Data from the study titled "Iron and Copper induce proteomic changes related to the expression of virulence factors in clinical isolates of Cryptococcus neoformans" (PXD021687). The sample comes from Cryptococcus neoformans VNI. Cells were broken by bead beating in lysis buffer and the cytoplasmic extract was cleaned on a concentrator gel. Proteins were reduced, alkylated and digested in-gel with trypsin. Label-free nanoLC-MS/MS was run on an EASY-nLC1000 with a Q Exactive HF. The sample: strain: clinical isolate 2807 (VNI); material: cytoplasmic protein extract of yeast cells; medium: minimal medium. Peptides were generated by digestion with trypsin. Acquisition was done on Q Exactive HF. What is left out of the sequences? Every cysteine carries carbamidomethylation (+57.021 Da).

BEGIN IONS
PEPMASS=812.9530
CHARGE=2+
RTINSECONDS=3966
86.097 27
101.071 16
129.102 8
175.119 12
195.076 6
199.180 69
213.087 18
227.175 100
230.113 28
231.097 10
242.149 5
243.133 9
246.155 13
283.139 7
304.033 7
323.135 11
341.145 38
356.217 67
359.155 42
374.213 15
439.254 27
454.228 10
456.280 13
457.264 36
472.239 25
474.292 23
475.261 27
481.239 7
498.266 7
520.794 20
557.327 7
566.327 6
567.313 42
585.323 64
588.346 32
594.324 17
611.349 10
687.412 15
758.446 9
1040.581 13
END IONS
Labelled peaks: b2 227.18, a2 199.18, b3 356.22, b5 585.32, b5-H2O 567.31, int. ETQ 359.16, int. ETQ-H2O 341.15, b4 457.26, y5 588.35, int. TQ 230.11, y4 475.26, b4-H2O 439.25, immonium L/I 86.10, int. IETQ 472.24, y10²⁺ 520.79, int. ET-H2O 213.09, immonium Q 101.07, y3 374.21, y6 687.41, y2 246.16, y10 1040.58, y1 175.12, int. ET 231.10, y7 758.45, int. IE 243.13, int. QPG 283.14, a5 557.33, int. PGQAVL 566.33
Candidates:
#1 LIETQPGQAVLTQAR	0.99
Chemical formula: C70H121N21O23
Error: -1.8 ppm
Matched intensity: 86%
Bonds covered: 11 of 14
Source protein: Coatomer subunit alpha (CNAG_03554, J9VR74)
Species: Cryptococcus neoformans